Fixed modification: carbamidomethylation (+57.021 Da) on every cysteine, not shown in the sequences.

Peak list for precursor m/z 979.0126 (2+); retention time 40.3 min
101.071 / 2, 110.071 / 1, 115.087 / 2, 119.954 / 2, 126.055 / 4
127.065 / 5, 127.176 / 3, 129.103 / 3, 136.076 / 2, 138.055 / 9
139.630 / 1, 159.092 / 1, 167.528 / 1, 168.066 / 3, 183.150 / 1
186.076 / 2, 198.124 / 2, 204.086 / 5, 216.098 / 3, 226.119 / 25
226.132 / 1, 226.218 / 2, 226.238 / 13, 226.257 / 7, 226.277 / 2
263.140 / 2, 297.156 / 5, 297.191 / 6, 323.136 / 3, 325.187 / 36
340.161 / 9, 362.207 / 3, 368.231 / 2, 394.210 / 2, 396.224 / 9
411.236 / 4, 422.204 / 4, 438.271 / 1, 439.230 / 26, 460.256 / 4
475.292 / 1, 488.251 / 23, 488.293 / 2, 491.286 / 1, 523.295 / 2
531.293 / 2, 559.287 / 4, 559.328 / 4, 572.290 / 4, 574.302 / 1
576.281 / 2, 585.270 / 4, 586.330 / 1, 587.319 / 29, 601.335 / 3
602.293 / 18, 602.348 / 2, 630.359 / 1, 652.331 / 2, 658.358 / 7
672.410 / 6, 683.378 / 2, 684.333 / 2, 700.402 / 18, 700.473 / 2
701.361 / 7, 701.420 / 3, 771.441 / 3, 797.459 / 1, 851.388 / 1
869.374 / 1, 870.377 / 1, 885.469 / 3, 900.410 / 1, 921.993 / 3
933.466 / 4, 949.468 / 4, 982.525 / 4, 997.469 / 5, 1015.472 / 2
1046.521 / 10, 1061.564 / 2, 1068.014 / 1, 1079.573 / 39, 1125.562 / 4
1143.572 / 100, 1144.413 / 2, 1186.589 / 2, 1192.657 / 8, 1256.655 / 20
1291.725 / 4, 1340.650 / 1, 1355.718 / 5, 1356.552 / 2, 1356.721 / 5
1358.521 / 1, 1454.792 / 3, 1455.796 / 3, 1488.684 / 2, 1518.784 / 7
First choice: (+43.01)-APQVYVLPPPAEEM(+15.99)TKK
Probability correct: 0.85
Not ruled out: none in contention
Molecular formula: C88H141N21O27S; Error: +4.1 ppm; Share of listed intensity explained: 68%; Cleavages seen: 10 of 16; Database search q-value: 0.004; Precursor neutral mass: 1956.011 Da; Order not fixed by the main ion series: P2-Q3, P10-E12, M14-K17
Annotation: 523.30 (y4); 652.33 (y5); 949.47 (y8); 1046.52 (y9); 1143.57 (y10); 572.29 (y10^2); 1256.66 (y11); 1355.72 (y12); 1518.78 (y13); 921.99 (y16^2); 340.16 (b3); 439.23 (b4); 602.29 (b5); 701.36 (b6); 129.10 (y1-H2O); 885.47 (y8-CH4SO); 982.53 (y9-CH4SO); 1079.57 (y10-CH4SO); 1125.56 (y10-H2O); 1192.66 (y11-CH4SO); 1291.73 (y12-CH4SO); 1454.79 (y13-CH4SO); 323.14 (b3-NH3); 422.20 (b4-NH3); 585.27 (b5-NH3); 684.33 (b6-NH3); 411.24 (a4); 574.30 (a5); 325.19 (internal PQV); 362.21 (internal VYV); 475.29 (internal VYVL); 488.25 (internal PQVY); 587.32 (internal PQVYV); 700.40 (internal PQVYVL); 101.07 (imm Q); 136.08 (imm Y); 1356.72 (y12 iso1); 1455.80 (y13-CH4SO iso1)

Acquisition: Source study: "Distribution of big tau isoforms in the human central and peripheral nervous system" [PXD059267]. The sample was prepared from Homo sapiens. Tissue homogenates; tau immunoprecipitated with antibody cocktail, reduced/alkylated, on-bead trypsin digestion, HLB desalting; nanoLC C18 (HSS T3) 55 min gradient on Orbitrap Exploris 480, positive mode DDA with HCD. Sample details: material: spinal cord. Proteins were subjected to digestion with trypsin. Peptides were fragmented with HCD and the spectra were recorded on Orbitrap Exploris 480.